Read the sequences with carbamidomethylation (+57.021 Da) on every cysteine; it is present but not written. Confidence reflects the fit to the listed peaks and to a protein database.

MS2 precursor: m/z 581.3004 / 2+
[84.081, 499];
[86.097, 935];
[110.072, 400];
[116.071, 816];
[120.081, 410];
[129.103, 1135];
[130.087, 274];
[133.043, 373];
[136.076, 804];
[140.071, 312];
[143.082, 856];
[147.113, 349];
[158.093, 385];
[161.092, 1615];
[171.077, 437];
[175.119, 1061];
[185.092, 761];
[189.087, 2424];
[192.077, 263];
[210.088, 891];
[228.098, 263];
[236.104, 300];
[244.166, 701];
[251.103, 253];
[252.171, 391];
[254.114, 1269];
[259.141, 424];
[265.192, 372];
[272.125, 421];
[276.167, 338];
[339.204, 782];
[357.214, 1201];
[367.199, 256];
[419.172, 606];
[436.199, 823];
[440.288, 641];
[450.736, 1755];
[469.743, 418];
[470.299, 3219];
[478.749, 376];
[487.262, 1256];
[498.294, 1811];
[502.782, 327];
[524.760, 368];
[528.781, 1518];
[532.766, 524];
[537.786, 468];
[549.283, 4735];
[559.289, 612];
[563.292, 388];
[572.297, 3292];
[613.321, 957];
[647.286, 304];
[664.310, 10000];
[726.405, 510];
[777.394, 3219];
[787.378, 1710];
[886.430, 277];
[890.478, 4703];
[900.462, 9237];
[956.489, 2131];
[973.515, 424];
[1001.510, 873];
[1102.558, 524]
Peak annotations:
mz,ion
664.310,y5
572.297,parent-H2O++
470.299,a4
777.394,y6
498.294,b4
357.214,a3
175.119,y1
86.097,Imm-L/I
436.199,y3
419.172,y3-NH3
726.405,b6
158.093,y1-NH3
647.286,y5-NH3
367.199,b3-H2O
Rank 1: [Acetyl]-LTQLLN[Deamidated]NM[Oxidation]R, 0.90 / [Acetyl]-LTQLN[Deamidated]LNM[Oxidation]R, 0.05
Theoretical neutral mass: 1160.5860 Da
Backbone bonds with an ion: 4 of 8
Order not shown by the fragments: L1-Q3, L5-N6, N7-M8

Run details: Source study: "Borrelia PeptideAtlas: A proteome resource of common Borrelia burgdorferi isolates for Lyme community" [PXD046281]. The sample was sourced from Borreliella burgdorferi. Sample details: run type: fraction series; strain: B31-5A4; extract: total proteome, high pH reversed-phase fractionation; fraction: fraction 7.